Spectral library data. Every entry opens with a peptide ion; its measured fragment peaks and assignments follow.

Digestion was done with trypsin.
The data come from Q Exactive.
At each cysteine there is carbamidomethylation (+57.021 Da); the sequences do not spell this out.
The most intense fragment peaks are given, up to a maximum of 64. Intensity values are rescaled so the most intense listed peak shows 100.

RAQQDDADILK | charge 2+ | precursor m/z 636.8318
101.072	1	imm(Q)
120.081	8	?
129.103	14	y1-H2O
130.087	8	y1-NH3
147.113	20	y1
175.119	3	?
199.075	2	?
215.139	9	?
221.129	3	?
225.123	1	?
230.150	4	?
242.187	1	y2-H2O
243.134	12	?
248.161	19	?
249.124	4	?
260.197	9	y2
272.136	1	?
344.195	1	?
372.192	4	?
373.281	3	y3
377.218	4	?
390.203	5	?
395.229	27	?
455.229	1	?
473.240	4	?
484.264	2	b4
490.243	1	?
491.250	3	?
508.313	3	?
559.346	2	y5
599.290	7	b5
601.335	2	?
619.347	18	?
620.279	2	?
697.290	2	b6-NH3
714.318	15	b6
785.352	3	b7
828.395	3	?
830.449	1	?
883.359	7	b8-NH3
900.382	100	b8
985.471	2	a9
996.438	2	b9-NH3
1013.466	31	b9
1098.552	11	y10-H2O
1126.548	12	b10
Confidence: confident

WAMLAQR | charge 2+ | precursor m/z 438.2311
101.070	10	imm(Q)
104.053	48	imm(M)
110.071	9	?
112.087	6	imm(R-NH3)
116.070	5	?
120.081	72	?
130.065	54	?
132.081	31	?
143.117	32	?
158.095	36	?
160.094	8	?
166.086	61	?
170.060	44	?
171.113	13	?
175.090	37	?
175.118	54	y1
185.106	8	?
185.164	7	?
187.086	5	?
187.107	6	?
190.069	18	?
200.103	7	?
203.085	16	?
207.112	8	?
213.102	25	?
217.136	6	?
230.128	30	a2
235.082	15	?
241.096	18	?
252.109	32	?
253.117	14	?
258.123	20	b2
261.105	7	?
268.139	5	?
269.122	5	?
284.195	4	?
286.150	13	y2-NH3
288.202	5	?
292.103	9	?
309.130	33	?
316.167	5	int(AML)
317.174	100	?
318.112	15	?
328.196	8	?
340.160	6	?
345.222	14	?
357.186	8	y3-NH3
374.215	22	y3
423.143	6	?
440.169	24	?
458.307	20	?
487.298	33	y4
497.283	9	?
516.290	14	?
553.244	6	?
553.314	5	?
557.376	33	?
587.323	8	?
618.335	77	y5
641.370	10	?
672.405	37	?
689.374	71	y6
743.439	28	?
858.423	12	?
Confidence: confident

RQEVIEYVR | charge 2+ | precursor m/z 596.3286
84.082	4	?
86.097	31	imm(L/I)
102.056	5	imm(E)
110.072	24	?
112.087	3	imm(R-NH3)
129.066	2	?
129.103	5	?
130.087	2	?
133.043	18	?
136.076	7	imm(Y)
147.113	3	?
157.109	3	y1-H2O
158.093	5	y1-NH3
175.119	28	y1
178.134	3	?
197.129	3	?
199.369	2	?
209.139	6	?
215.139	24	?
237.135	7	?
243.134	13	?
253.076	4	?
270.102	6	?
271.176	5	?
281.071	8	?
288.204	4	?
298.098	24	?
372.226	2	?
389.252	13	?
397.165	7	?
403.166	6	?
409.131	6	?
427.140	6	?
437.253	4	y3
465.737	3	?
475.242	3	?
508.198	3	?
512.229	10	?
534.308	5	?
535.288	6	?
539.263	6	?
540.224	10	?
552.315	79	?
587.815	24	precursor-NH3++
611.298	4	?
626.364	3	b5
639.293	8	?
651.383	96	?
727.414	3	a6
738.380	4	b6-NH3
755.405	17	b6
771.419	3	?
778.446	3	y6
788.442	100	?
907.490	5	y7
918.472	9	b7
931.449	19	?
948.473	93	?
989.546	7	a8
1017.538	3	b8
1035.549	9	y8
1059.504	17	?
1077.517	13	?
1132.606	5	?
Confidence: confident

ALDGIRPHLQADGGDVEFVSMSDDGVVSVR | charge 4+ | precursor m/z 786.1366
103.054	2	?
120.081	45	imm(F)
129.103	1	?
136.076	1	?
143.081	3	?
157.133	4	a2
158.092	2	y1-NH3
159.112	2	int(VS-CO)
175.118	9	y1
185.127	2	b2
187.107	3	int(VS)
191.084	4	int(SM-CO)
203.066	1	int(SD)
203.103	5	?
207.098	5	?
219.080	3	int(SM)
219.148	3	?
274.186	2	y2
316.165	3	?
361.219	9	y3
442.276	1	y4-H2O
443.263	1	y4-NH3
460.287	9	y4
487.280	1	b9++
551.809	1	?
616.378	21	y6
626.362	5	b6
701.364	3	b14++
731.402	12	y7
750.366	2	b15-NH3++
846.430	8	y8
860.472	6	b8
874.427	4	?
891.396	1	?
915.444	1	y9-H2O
933.462	28	y9
973.557	5	b9
1047.492	1	?
1064.494	9	y10
1101.611	12	b10
1102.600	2	?
1133.516	3	y11-H2O
1151.532	26	y11
1172.639	6	b11
1217.608	4	?
1250.595	3	y12
1287.669	15	b12
1332.627	2	b26-H2O++
1344.694	4	b13
1498.721	3	b15-H2O
1516.745	100	b15
1587.807	6	?
1597.797	2	b16-H2O
1615.816	29	b16
1716.861	6	a17
1726.849	3	b17-H2O
1744.861	67	b17
1891.931	15	b18
2060.011	3	b20-H2O
Confidence: confident

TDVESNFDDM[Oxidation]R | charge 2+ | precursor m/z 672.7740
100.088	4	?
102.055	9	imm(E)
110.072	13	?
120.081	5	imm(F)
129.066	10	?
129.103	4	?
136.076	4	?
145.097	4	?
158.092	4	y1-NH3
161.135	3	?
171.077	28	?
175.119	17	y1
187.108	23	?
189.087	39	a2
199.072	4	b2-H2O
201.124	16	?
215.103	5	?
217.082	100	b2
229.118	17	?
241.127	3	?
258.156	51	y2-CH4SO
270.145	7	?
274.956	3	?
288.204	11	?
298.140	7	b3-H2O
316.149	19	b3
322.155	30	y2
373.183	11	y3-CH4SO
437.181	12	y3
487.574	3	?
488.207	11	y4-CH4SO
552.213	8	y4
612.283	4	?
635.277	14	y5-CH4SO
699.275	9	y5
749.319	19	y6-CH4SO
836.357	86	y7-CH4SO
900.347	22	y7
947.382	17	?
948.368	7	?
965.395	54	y8-CH4SO
966.386	18	?
1029.387	17	y8
1064.457	12	y9-CH4SO
1119.453	5	?
1365.299	5	?
Confidence: confident

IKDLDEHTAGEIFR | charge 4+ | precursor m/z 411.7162
102.055	16	imm(E)
110.072	30	imm(H)
112.087	3	imm(R-NH3)
115.087	4	?
116.071	6	?
120.081	49	imm(F)
129.066	4	int(AG)
129.103	82	?
130.050	3	?
130.087	2	?
136.076	8	?
141.102	2	?
147.113	3	?
158.093	10	y1-NH3
175.119	44	y1
187.072	2	int(GE)
190.098	12	?
197.128	4	?
197.165	2	?
201.123	7	?
207.113	4	?
226.118	2	?
233.165	2	?
239.114	4	int(HT)
242.186	5	b2
249.098	2	int(EH-H2O)
262.154	2	?
267.109	5	int(EH)
272.125	2	?
287.149	2	?
305.161	12	y2-NH3
320.135	4	?
322.188	100	y2
326.148	3	?
357.213	5	b3
374.240	3	?
398.188	2	?
435.273	21	y3
472.242	2	int(KDLD)
483.194	3	?
496.214	2	?
503.255	2	b9-H2O++
521.309	2	?
546.302	7	y4-H2O
548.750	2	?
564.311	2	y4
582.254	4	?
585.325	2	b5
587.386	3	?
610.247	7	?
667.273	2	?
693.284	2	?
711.292	6	?
738.334	5	?
764.322	2	?
821.343	2	?
839.356	8	?
839.392	3	?
851.426	5	b7
907.457	3	?
909.418	3	?
952.467	3	b8
1080.538	2	b10
1654.407	2	?
Confidence: fairly confident